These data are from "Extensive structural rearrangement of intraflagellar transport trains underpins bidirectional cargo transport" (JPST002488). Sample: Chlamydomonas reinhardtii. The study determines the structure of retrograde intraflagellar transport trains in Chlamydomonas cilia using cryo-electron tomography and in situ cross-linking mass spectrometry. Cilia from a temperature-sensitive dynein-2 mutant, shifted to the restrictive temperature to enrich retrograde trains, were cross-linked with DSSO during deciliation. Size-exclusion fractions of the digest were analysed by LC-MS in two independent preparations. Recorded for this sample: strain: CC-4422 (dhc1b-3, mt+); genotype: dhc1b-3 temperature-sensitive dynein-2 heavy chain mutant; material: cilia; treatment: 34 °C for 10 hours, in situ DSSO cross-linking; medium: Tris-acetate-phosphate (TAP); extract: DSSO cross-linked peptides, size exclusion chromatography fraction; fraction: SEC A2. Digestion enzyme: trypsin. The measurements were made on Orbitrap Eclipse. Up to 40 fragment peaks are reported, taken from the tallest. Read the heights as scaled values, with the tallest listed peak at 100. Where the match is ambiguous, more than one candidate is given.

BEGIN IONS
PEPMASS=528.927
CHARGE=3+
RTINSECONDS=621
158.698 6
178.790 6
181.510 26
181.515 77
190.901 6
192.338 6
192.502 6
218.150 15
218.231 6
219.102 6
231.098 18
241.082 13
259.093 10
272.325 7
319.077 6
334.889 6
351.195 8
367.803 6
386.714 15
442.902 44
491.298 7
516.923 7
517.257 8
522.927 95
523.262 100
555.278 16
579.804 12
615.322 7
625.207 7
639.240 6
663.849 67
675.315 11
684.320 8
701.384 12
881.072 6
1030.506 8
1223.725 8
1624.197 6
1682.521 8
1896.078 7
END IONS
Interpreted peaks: 218.15 is y2; 231.10 is a2; 241.08 is b2-H2O; 259.09 is b2; 351.20 is y6++; 386.71 is y7++; 442.90 is y12+++; 522.93 is p-H2O+++; 523.26 is p-H2O+++ M+1; 555.28 is b5; 579.80 is y10++; 615.32 is y11++; 663.85 is y12++; 675.32 is b12-H2O++; 684.32 is b6; 701.38 is y6; 1030.51 is y9
Assignment: EEPAKEEAPKEEAK
Probability correct: 99%
Not ruled out: none
Modifications: none
Matched intensity: 66%
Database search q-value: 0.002
From protein: DEK-C domain-containing protein (CHLRE_12g513150v5, A8JH97)
Protein's organism: Chlamydomonas reinhardtii
Observed mass: 1583.759 Da
Order not shown by the fragments: P9-E12, A13-K14